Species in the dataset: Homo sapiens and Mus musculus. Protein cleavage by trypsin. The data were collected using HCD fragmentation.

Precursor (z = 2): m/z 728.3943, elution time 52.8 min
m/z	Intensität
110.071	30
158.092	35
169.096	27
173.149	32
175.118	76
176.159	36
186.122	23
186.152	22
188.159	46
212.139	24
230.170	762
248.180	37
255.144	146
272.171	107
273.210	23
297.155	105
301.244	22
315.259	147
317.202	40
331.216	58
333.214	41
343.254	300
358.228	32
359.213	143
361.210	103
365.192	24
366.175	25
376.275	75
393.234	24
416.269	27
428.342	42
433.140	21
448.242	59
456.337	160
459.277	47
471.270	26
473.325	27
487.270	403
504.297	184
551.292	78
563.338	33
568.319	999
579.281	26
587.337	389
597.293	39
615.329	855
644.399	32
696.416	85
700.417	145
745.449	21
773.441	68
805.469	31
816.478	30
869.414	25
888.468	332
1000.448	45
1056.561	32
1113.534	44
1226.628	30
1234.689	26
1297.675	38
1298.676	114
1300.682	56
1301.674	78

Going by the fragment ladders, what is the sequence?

With a charge of 2+, the precursor at m/z 728.3943 amounts to 1454.774 Da as a neutral molecule.

From a start of water plus a proton (19.018), the y ions read from the C-terminal end:
y1 175.118: +156.100 = R
y2 272.171: +97.053 = P
y4 471.270: +199.099 = a gap, perhaps A + Q
y5 568.319: +97.049 = P
y? 869.414: +301.095 = a gap, perhaps D + W
y? 1000.448: +131.034 = M
y? 1113.534: +113.086 = L/I
Delta mass, final y ion to intact peptide (MH+): 342.25 = L/I with the terminal +229.16

b series, read from the N-terminus, beginning at a proton (1.007):
b1 343.254: +342.247 = L/I with the terminal +229.16
b2 456.337: +113.083 = L/I
b4 644.399: +188.062 = a gap, perhaps G + M, or S + T
b5 773.441: +129.042 = E
b6 888.468: +115.027 = D
b8 1056.561: +168.093 = a gap, perhaps A + P
MH+ - H2O - last b ion: 381.21 = a stretch of undetermined residues

Given the precursor mass, the b ion at 644.399 and the y ion at 869.414 break bonds that are 57.02 apart: G
Given the precursor mass, the b ion at 1056.561 and the y ion at 471.270 break bonds that are 71.04 apart: A
Given the precursor mass, the b ion at 1056.561 and the y ion at 272.171 break bonds that are 128.06 apart: Q

The peptide comes out as [TMT6plex]-LIMGEDPAQPR, calculated mass 1454.775 Da. The masses do not tell L from I, so that choice is not read from the ladders.

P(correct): 0.99
Peak annotations: 175.118 [y1 +R], 272.171 [y2 +P], 471.270 [y4 +AQ], 568.319 [y5 +P], 869.414 [y8 +GED], 1000.448 [y9 +M], 1113.534 [y10 +I], 343.254 [b1 +[TMT6plex]-L], 456.337 [b2 +I], 644.399 [b4 +MG], 773.441 [b5 +E], 888.468 [b6 +D], 1056.561 [b8 +PA], 158.092 [y1-NH3], 255.144 [y2-NH3], 551.292 [y5-NH3], 315.259 [a1], 428.342 [a2], 745.449 [a5], 297.155 [internal PAQ], 433.140 [internal MGED], 230.170 [intact tag]